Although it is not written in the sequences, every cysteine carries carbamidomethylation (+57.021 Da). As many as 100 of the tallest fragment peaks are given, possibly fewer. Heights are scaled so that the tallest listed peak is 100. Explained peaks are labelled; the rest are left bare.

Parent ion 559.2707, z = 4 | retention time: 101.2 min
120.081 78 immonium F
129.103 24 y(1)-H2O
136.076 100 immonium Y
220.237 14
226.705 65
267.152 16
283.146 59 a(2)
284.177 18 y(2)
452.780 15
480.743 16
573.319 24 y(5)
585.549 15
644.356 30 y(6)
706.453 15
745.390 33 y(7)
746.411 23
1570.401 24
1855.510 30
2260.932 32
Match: YFFNKEGDFNNLTAAAFHK, 0.60; alternatively other, 0.40

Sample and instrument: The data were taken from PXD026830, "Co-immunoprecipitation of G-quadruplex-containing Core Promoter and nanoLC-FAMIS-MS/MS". Sample: Homo sapiens. Experimental condition: strain: HEK293T; material: nuclear extract; extract: pull-down with biotinylated G4-containing core promoter DNA; treatment: vehicle (DMSO). Digestion of the proteins employed trypsin. Spectra were recorded on Orbitrap Exploris 480 using HCD fragmentation.